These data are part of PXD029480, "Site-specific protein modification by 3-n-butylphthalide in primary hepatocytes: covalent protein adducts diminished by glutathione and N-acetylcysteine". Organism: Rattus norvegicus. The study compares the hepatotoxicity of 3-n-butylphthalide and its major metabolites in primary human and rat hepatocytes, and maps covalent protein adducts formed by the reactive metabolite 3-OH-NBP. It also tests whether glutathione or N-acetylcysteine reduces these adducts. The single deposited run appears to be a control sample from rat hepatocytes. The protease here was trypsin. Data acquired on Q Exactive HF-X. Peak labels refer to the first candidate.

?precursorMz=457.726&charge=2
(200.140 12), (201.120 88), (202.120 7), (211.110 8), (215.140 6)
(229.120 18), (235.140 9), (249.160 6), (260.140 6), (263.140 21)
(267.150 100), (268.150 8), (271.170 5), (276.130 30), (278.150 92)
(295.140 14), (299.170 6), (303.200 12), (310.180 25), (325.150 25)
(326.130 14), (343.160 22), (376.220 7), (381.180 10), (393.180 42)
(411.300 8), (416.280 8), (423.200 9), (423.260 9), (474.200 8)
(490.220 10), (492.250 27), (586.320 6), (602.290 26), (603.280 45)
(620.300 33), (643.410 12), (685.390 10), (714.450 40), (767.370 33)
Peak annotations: {"y_2-H2O": 260.140, "a_2": 267.150, "FQ internal": 276.130, "y_2": 278.150, "b_2": 295.140, "QVD internal": 343.160, "y_3": 393.180, "b_3": 423.200, "QVDM internal": 474.200, "y_4": 492.250, "y_5-H2O": 602.290, "y_5-NH3": 603.280, "y_5": 620.300, "y_6": 767.370}
ID: FFQVDMK - confident
Modified residues: none | Chemical formula: C43H63N9O11S | Monoisotopic mass: 913.4368 Da | Cleavages seen: 5 of 6 | Protein: Cytochrome P450 2C13, male-specific (Cyp2c13, P20814) | Organism: Rattus norvegicus | Neutral mass: 913.437 Da | Termini: one end was not made by the enzyme | Order not shown by the fragments: M6-K7